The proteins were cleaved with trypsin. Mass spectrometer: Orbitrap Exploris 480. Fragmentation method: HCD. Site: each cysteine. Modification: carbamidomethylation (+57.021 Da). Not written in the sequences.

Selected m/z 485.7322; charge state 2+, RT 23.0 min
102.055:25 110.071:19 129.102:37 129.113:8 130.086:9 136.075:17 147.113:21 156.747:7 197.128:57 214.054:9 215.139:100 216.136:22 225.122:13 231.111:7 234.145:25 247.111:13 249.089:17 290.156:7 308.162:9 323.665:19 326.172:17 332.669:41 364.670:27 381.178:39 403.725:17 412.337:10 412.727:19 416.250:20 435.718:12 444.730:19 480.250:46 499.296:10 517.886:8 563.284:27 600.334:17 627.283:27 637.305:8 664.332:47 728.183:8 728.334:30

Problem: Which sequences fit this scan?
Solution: ELTM[+15.9949]VM[+15.9949]SK
ID confidence: firm

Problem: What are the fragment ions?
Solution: {"102.055": "a1", "129.102": "y1-H2O", "130.086": "y1-NH3", "147.113": "y1", "215.139": "a2", "216.136": "y2-H2O", "225.122": "b2-H2O", "234.145": "y2", "247.111": "int. M[+15.9949]V", "249.089": "int. TM[+15.9949]", "326.172": "b3-H2O", "332.669": "y6-CH4SO++", "364.670": "y6++", "381.178": "y3", "416.250": "y4-CH4SO", "480.250": "y4", "563.284": "y5-CH4SO", "627.283": "y5", "664.332": "y6-CH4SO", "728.334": "y6"}